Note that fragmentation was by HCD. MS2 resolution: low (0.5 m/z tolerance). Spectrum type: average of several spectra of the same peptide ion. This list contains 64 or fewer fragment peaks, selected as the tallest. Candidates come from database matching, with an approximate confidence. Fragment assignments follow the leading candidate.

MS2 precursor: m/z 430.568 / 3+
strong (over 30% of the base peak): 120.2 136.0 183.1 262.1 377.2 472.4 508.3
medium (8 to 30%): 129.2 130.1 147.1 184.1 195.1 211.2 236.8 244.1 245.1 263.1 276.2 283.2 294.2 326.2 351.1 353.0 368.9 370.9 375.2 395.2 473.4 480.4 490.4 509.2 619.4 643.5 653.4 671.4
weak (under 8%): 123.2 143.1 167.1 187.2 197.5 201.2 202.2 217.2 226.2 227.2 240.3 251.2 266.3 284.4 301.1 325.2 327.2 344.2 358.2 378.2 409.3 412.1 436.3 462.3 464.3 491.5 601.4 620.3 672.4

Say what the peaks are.
120.2 -> imm. F, 129.2 -> y1-H2O, 136.0 -> imm. Y, 147.1 -> y1, 167.1 -> a2, 195.1 -> b2, 236.8 -> y4 2+, 244.1 -> y2-H2O, 245.1 -> y2-NH3, 262.1 -> y2, 266.3 -> a3, 276.2 -> b3-H2O, 294.2 -> b3, 358.2 -> y3-NH3, 375.2 -> y3, 377.2 -> b4-H2O, 378.2 -> b4-H2O isotope, 395.2 -> b4, 472.4 -> y4, 473.4 -> y4 isotope, 508.3 -> b5, 509.2 -> b5 isotope, 619.4 -> y5, 620.3 -> y5 isotope, 653.4 -> b6-H2O, 671.4 -> b6, 672.4 -> b6 isotope

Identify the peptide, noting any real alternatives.
HGVTLYFPIDK - 99%

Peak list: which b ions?
b2, b3, b4, b5 and b6.

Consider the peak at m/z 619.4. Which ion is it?
The peak at m/z 619.4 belongs to y5, i.e. the last 5 residues (FPIDK), charge 1+.